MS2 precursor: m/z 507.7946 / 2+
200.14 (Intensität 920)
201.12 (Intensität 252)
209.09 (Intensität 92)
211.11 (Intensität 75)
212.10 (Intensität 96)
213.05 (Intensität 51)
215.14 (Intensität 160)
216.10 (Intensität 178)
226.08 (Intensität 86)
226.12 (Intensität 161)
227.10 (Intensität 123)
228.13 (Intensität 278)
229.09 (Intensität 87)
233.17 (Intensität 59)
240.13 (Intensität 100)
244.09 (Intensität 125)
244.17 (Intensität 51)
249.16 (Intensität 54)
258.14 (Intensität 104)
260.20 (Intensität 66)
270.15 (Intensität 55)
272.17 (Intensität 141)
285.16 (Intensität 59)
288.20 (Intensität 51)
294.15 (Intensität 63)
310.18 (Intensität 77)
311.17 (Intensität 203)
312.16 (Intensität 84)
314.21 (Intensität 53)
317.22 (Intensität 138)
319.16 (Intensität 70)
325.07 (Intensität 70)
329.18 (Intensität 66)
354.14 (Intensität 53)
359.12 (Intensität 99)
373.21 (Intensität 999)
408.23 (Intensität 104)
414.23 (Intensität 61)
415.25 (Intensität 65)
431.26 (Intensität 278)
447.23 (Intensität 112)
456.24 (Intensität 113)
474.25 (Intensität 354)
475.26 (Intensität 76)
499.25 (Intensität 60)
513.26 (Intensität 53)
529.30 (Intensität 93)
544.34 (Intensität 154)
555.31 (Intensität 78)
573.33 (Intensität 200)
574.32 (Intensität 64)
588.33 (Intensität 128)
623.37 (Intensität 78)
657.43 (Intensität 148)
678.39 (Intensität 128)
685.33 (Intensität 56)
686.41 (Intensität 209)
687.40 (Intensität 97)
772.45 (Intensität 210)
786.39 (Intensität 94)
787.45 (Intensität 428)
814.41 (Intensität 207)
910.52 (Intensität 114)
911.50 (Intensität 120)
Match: NLTLVTPEK
ID confidence: very high, 99%
Bonds covered: 5 of 8
Observed mass: 1013.575 Da
Order taken from the database: N1-L2, P7-K9
Peak assignments:
373.21	y3
200.14	a2
787.45	y7
474.25	y4
228.13	b2
201.12	VT internal
686.41	y6
311.17	b3-H2O
573.33	y5
215.14	LT internal
227.10	PE internal
456.24	y4-H2O
258.14	y2-H2O
209.09	PE-H2O internal
312.16	b3-NH3
555.31	y5-H2O
211.11	b2-NH3
329.18	b3
415.25	TLVT internal

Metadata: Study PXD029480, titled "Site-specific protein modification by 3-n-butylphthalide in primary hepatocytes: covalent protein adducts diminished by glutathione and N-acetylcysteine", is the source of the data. organism=Rattus norvegicus. The study compares the hepatotoxicity of 3-n-butylphthalide and its major metabolites in primary human and rat hepatocytes, and maps covalent protein adducts formed by the reactive metabolite 3-OH-NBP. It also tests whether glutathione or N-acetylcysteine reduces these adducts. The single deposited run appears to be a control sample from rat hepatocytes. Digested with trypsin. Measurements were performed with Q Exactive HF-X as the instrument.